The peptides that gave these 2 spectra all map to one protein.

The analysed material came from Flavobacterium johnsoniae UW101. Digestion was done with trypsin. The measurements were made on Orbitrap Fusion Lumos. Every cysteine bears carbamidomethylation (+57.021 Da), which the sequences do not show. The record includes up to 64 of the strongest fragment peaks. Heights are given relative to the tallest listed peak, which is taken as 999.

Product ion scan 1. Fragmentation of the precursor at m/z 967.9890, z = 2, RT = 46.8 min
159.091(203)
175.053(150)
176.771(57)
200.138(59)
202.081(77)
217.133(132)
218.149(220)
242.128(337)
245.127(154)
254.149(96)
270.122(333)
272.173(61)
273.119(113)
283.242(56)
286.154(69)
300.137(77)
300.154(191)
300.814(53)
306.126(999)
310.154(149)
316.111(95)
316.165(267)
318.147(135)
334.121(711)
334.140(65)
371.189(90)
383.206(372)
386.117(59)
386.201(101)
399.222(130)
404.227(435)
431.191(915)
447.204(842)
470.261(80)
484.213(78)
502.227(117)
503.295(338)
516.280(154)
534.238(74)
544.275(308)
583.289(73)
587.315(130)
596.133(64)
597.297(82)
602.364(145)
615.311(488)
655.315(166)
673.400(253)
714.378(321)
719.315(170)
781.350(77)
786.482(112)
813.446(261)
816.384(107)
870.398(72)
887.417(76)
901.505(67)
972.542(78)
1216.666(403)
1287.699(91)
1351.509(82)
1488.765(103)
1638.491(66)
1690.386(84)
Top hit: M[Oxidation]WISNAPFADIAVVWAK - 99%
Annotated peaks: [(306.126, "a2"), (431.191, "internal-PFAD"), (447.204, "b3"), (334.121, "b2"), (615.311, "internal-PFADIA"), (404.227, "y3"), (1216.666, "y11"), (383.206, "b3-CH4SO"), (503.295, "y4"), (270.122, "b2-CH4SO"), (544.275, "internal-PFADI"), (316.165, "internal-APF"), (673.400, "y6"), (218.149, "y2"), (159.091, "immonium W"), (300.154, "internal-ADI"), (719.315, "b6"), (655.315, "b6-CH4SO"), (245.127, "internal-PF"), (602.364, "y5"), (217.133, "internal-PF-CO"), (399.222, "internal-DIAV"), (273.119, "internal-SNA"), (786.482, "y7"), (1488.765, "y14"), (386.201, "internal-ISNA"), (316.111, "b2-H2O"), (1287.699, "y12"), (371.189, "internal-ADIA"), (972.542, "y9"), (202.081, "internal-SN"), (534.238, "b4"), (286.154, "internal-VW"), (901.505, "y8"), (334.140, "internal-FAD"), (200.138, "y2-H2O")]

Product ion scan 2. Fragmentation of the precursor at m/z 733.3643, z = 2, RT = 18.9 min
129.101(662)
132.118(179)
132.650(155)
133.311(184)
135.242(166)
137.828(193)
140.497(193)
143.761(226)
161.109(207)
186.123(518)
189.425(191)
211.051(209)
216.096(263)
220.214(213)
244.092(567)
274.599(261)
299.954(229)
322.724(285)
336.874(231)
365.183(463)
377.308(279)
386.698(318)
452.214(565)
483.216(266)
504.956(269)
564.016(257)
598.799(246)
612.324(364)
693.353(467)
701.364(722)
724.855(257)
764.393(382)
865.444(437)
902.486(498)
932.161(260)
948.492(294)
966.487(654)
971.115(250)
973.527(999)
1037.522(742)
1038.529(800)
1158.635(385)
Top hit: NEGKATTAQISM[Oxidation]AK - 99%
Annotated peaks: [(973.527, "y10-CH4SO"), (1038.529, "y10 13C"), (1037.522, "y10"), (701.364, "precursor-CH4SO++"), (129.101, "y1-H2O"), (966.487, "y9"), (244.092, "b2"), (452.214, "y4"), (902.486, "y9-CH4SO"), (693.353, "y6"), (365.183, "y3"), (865.444, "y8"), (1158.635, "y12-CH4SO"), (764.393, "y7"), (483.216, "b5-NH3"), (216.096, "a2"), (724.855, "precursor-NH3++")]

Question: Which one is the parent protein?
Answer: glutaryl-CoA dehydrogenase (ETF) (Fjoh_1290, A5FKE5).

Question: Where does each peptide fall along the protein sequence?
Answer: MWISNAPFADIAVVWAK (168-184), NEGKATTAQISMAK (315-328).

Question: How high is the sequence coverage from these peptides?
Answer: Sequence coverage is 8% (31 of 393 residues).